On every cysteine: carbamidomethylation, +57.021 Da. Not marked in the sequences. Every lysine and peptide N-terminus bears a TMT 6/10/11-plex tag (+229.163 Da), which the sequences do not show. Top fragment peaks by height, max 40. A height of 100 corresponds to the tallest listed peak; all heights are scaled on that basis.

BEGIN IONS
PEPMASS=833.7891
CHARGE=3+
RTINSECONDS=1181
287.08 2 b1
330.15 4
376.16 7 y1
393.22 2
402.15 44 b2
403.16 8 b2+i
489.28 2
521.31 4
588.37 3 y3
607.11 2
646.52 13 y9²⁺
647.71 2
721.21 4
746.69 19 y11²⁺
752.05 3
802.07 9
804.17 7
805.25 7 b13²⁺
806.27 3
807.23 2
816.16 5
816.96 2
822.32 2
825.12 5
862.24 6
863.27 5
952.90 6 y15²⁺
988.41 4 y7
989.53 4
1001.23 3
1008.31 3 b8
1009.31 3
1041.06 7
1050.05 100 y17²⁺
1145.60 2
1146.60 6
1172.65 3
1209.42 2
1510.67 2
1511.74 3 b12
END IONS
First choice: GDPPPISDAEFRPSSEIVK
Assignment confidence: 0.99
Modified residues: only the fixed ones | Calculated monoisotopic mass: 2498.3422 Da | Precursor error: +1.3 ppm | Backbone bonds with an ion: 9 of 18 | Measured neutral mass: 2498.345 Da | Order not fixed by the main ion series: P5-D8, A9-E10, F11-R12, S14-E16, I17-V18

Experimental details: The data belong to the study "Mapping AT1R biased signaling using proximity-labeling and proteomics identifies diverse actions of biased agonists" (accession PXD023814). Sample species: Homo sapiens. Conditions of this sample: material: cells (streptavidin-enriched proximity-labeled proteins); genotype: doxycycline-inducible AT1R-APEX overexpression; extract: biotin-streptavidin enrichment; method: TMT multiplexed labeling, Orbitrap. enzyme=trypsin. Fragmentation type: CID. The fragment scans are low resolution (about ±0.5 m/z).